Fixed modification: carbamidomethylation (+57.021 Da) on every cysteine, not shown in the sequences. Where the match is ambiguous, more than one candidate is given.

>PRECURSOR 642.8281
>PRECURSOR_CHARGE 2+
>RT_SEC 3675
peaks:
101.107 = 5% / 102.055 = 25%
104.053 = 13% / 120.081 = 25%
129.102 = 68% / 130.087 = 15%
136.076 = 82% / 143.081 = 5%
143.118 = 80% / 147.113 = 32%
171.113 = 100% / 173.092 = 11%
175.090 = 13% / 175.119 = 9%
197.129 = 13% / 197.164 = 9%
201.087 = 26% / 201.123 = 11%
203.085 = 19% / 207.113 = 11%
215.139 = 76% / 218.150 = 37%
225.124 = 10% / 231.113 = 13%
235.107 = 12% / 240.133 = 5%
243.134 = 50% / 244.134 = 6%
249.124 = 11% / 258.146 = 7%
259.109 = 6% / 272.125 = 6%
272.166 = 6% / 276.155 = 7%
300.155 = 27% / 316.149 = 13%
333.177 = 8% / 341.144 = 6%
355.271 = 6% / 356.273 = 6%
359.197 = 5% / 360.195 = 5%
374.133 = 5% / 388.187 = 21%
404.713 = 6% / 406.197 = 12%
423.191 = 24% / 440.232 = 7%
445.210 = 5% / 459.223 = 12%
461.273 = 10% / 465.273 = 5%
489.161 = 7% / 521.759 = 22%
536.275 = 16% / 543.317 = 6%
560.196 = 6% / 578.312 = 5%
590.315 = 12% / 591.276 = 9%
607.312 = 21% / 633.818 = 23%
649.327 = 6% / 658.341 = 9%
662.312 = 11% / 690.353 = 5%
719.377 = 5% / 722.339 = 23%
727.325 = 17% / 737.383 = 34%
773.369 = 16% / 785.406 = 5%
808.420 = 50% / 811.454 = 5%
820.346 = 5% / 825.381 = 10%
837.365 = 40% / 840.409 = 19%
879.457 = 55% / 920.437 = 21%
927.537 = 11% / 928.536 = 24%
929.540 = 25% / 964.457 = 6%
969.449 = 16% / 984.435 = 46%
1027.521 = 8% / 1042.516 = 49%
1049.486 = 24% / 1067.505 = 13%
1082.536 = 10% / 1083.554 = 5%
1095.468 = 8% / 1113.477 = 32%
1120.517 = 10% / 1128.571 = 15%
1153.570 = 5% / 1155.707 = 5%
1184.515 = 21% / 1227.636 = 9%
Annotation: 147.113 y1 +K, 218.150 y2 +A, 333.177 y3 +D, 461.273 y4 +K, 590.315 y5 +E, 737.383 y6 +F, 808.420 y7 +A, 404.713 y7^2+, 879.457 y8 +A, 440.232 y8^2+, 1042.516 y9 +Y, 521.759 y9^2+, 578.312 y10^2+ +L, 243.134 b2 +EL, 406.197 b3 +Y, 1067.505 b9, 129.102 y1-H2O, 130.087 y1-NH3, 201.123 y2-NH3, 316.149 y3-NH3, 719.377 y6-H2O, 225.124 b2-H2O, 388.187 b3-H2O, 459.223 b4-H2O, 1049.486 b9-H2O, 102.055 a1, 215.139 a2, 633.818 p-H2O^2+, 143.081 internal-AA, 207.113 internal-YA-CO, 235.107 internal-YA, 240.133 internal-EK-H2O, 258.146 internal-EK, 101.107 imm. K, 120.081 imm. F, 136.076 imm. Y
Rank 1: ELYAAFEKDAK
Posterior probability: 99%
Mods: none | Formula: C59H89N13O19 | Calculated monoisotopic mass: 1283.6398 Da | Intensity explained: 47%

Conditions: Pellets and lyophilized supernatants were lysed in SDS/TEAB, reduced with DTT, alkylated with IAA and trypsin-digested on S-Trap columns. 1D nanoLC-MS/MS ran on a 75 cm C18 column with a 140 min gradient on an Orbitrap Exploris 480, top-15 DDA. Enzyme used for proteolysis: trypsin. Acquisition: HCD on Orbitrap Exploris 480.